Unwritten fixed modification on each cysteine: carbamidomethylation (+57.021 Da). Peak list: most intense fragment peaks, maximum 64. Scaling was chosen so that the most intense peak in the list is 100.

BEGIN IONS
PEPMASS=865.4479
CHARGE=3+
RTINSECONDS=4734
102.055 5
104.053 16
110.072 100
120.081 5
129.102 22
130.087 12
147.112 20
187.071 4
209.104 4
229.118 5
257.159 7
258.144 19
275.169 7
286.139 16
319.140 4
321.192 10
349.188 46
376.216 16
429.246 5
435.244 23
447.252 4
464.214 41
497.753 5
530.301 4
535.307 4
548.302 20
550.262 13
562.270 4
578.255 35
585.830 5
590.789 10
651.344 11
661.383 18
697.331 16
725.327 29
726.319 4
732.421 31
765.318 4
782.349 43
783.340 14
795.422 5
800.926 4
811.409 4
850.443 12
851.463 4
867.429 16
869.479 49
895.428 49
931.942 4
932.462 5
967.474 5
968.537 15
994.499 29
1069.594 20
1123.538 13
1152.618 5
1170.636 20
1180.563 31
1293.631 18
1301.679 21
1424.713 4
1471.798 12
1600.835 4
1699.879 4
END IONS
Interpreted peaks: 147.112 y1 +K, 275.169 y2 +Q, 376.216 y3 +T, 447.252 y4 +A, 548.302 y5 +T, 661.383 y6 +I, 732.421 y7 +A, 869.479 y8 +H, 435.244 y8^2, 968.537 y9 +V, 1069.594 y10 +T, 535.307 y10^2, 1170.636 y11 +T, 585.830 y11^2, 1301.679 y12 +M, 651.344 y12^2, 1471.798 y14 +GL, 1600.835 y15 +E, 800.926 y15^2, 1699.879 y16 +V, 850.443 y16^2, 578.255 b5, 725.327 b6 +F, 782.349 b7 +G, 895.428 b8 +I, 994.499 b9 +V, 497.753 b9^2, 1123.538 b10 +E, 562.270 b10^2, 1180.563 b11 +G, 590.789 b11^2, 1293.631 b12 +L, 1424.713 b13 +M, 931.942 b17^2, 967.474 b18^2 +A, 129.102 y1-H2O, 130.087 y1-NH3, 257.159 y2-H2O, 258.144 y2-NH3, 429.246 y4-H2O, 530.301 y5-H2O, 851.463 y8-H2O, 1152.618 y11-H2O, 765.318 b7-NH3, 550.262 a5, 697.331 a6, 867.429 a8, 187.071 int(EG), 209.104 int(HA), 229.118 int(VE), 286.139 int(VEG), 102.055 E immonium, 104.053 M immonium, 110.072 H immonium, 120.081 F immonium
Peptide call: VIH[+15.9949]DN[-17.0265]FGIVEGLMTTVHAITATQK
Est. probability: 0.75
Observed mass: 2593.322 Da

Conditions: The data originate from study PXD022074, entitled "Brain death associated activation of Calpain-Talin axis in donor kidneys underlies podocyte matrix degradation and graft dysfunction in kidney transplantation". Sampled organism(s): Homo sapiens. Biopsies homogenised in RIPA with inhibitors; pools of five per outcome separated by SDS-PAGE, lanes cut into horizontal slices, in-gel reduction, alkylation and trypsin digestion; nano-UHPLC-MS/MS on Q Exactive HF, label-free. Sample conditions: run type: fraction series; material: kidney cortex biopsy, pooled; fraction: gel slice 16. enzyme=trypsin. Data acquired on Q Exactive HF.